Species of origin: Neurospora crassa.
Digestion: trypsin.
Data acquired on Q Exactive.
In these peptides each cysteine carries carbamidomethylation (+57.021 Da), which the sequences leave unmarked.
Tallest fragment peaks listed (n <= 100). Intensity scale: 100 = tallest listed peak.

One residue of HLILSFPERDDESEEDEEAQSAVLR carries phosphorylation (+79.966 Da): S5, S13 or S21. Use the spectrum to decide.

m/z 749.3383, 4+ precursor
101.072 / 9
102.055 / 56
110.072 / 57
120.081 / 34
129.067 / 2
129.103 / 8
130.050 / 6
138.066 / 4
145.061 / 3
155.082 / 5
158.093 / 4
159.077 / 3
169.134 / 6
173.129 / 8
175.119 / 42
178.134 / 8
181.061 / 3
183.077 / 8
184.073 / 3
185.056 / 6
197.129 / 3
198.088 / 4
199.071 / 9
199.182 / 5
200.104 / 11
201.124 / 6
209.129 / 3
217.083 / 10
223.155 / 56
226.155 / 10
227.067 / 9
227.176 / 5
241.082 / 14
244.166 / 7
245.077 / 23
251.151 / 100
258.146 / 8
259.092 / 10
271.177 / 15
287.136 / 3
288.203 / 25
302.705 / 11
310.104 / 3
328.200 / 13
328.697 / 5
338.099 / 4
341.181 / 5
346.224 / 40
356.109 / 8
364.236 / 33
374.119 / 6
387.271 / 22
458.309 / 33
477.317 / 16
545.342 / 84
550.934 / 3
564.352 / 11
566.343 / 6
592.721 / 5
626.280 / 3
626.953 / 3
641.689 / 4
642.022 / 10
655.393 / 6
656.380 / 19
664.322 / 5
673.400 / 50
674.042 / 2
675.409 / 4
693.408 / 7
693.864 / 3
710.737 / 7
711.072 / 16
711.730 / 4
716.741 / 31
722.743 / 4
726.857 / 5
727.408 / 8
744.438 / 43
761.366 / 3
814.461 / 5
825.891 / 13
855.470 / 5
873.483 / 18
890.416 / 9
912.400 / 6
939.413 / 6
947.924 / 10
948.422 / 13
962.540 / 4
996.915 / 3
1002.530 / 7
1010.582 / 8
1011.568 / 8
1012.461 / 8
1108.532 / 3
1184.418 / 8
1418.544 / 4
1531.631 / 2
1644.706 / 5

S13, not S5, is consistent with b5 at 564.352 and b12^2 at 726.857. Modification at S13 explains y5 at 545.342, y6 at 673.400 and y7 at 744.438; modification at S21 does not. The modification is located at S13, i.e. HLILSFPERDDES[+79.9663]EEDEEAQSAVLR.

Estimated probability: 0.90
Close rivals: HLILS[+79.9663]FPERDDESEEDEEAQSAVLR	0.05
Fragment ions (first sequence): [(175.119, "y1"), (288.203, "y2"), (387.271, "y3"), (458.309, "y4"), (545.342, "y5"), (673.400, "y6"), (744.438, "y7"), (873.483, "y8"), (1002.530, "y9"), (251.151, "b2"), (364.236, "b3"), (477.317, "b4"), (564.352, "b5"), (726.857, "b12^2"), (939.413, "b15^2"), (996.915, "b16^2"), (158.093, "y1-NH3"), (271.177, "y2-NH3"), (655.393, "y6-H2O"), (656.380, "y6-NH3"), (328.200, "y6-H2O^2"), (727.408, "y7-NH3"), (855.470, "y8-H2O"), (346.224, "b3-H2O"), (693.408, "b6-H2O"), (761.366, "b13-H3PO4^2"), (825.891, "b14-H3PO4^2"), (890.416, "b15-H3PO4^2"), (947.924, "b16-H3PO4^2"), (1012.461, "b17-H3PO4^2"), (223.155, "a2"), (159.077, "int(SA)"), (173.129, "int(LS-CO)"), (199.182, "int(LI-CO)"), (200.104, "int(AQ)"), (201.124, "int(LS)"), (217.083, "int(DE-CO)"), (227.067, "int(DE-H2O)"), (227.176, "int(LI)"), (241.082, "int(EE-H2O)"), (245.077, "int(DE)"), (258.146, "int(SAV)"), (259.092, "int(EE)"), (287.136, "int(AQS)"), (356.109, "int(EED-H2O)"), (374.119, "int(EED)"), (101.072, "imm. Q"), (102.055, "imm. E"), (110.072, "imm. H"), (120.081, "imm. F"), (948.422, "b16-H3PO4^2 iso1")]